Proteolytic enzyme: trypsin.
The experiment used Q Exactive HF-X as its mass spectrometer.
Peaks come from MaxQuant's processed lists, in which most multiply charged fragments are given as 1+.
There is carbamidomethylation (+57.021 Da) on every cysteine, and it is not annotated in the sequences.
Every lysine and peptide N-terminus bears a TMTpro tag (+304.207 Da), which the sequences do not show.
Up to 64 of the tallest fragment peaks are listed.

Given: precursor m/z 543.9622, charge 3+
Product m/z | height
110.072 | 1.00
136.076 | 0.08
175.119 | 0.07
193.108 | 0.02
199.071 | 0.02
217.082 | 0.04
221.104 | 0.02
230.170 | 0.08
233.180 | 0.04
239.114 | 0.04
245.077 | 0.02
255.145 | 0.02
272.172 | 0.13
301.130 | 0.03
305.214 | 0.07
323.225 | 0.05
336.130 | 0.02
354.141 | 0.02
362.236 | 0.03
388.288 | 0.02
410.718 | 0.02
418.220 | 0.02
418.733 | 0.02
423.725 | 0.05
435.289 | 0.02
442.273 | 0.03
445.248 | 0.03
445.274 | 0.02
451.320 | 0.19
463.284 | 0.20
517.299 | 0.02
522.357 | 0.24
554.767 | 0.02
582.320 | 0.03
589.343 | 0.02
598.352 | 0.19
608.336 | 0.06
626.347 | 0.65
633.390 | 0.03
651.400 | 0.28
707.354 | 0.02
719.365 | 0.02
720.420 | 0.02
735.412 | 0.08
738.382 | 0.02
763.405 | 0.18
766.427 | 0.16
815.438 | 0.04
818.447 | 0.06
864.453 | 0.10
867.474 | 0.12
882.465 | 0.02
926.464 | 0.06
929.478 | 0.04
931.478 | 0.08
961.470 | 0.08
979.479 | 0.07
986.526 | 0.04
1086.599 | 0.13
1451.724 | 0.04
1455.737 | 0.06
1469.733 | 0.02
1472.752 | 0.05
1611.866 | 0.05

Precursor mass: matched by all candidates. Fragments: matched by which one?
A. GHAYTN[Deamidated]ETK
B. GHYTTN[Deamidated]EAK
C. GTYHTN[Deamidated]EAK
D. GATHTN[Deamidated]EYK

Answer: C

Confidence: very strong, 99%
Interpreted peaks: 110.07 H immonium, 626.35 b3, 651.40 y3, 522.36 y2, 463.28 b2, 598.35 a3, 451.32 y1, 763.41 b4, 766.43 y4, 867.47 y5, 864.45 b5, 961.47 b6-H2O, 735.41 a4, 136.08 Y immonium, 979.48 b6, 305.21 cleaved tag, 608.34 b3-H2O, 423.73 b5-H2O^2, 239.11 int. HT, 986.53 y6-H2O, 815.44 precursor^2, 217.08 int. TN[Deamidated], 362.24 b1, 633.39 y3-H2O, 301.13 int. YH, 435.29 a2, 445.27 b2-H2O, 354.14 int. HTN[Deamidated], 199.07 int. TN[Deamidated]-H2O, 221.10 int. HT-H2O, 554.77 b7^2, 245.08 int. N[Deamidated]E, 336.13 int. HTN[Deamidated]-H2O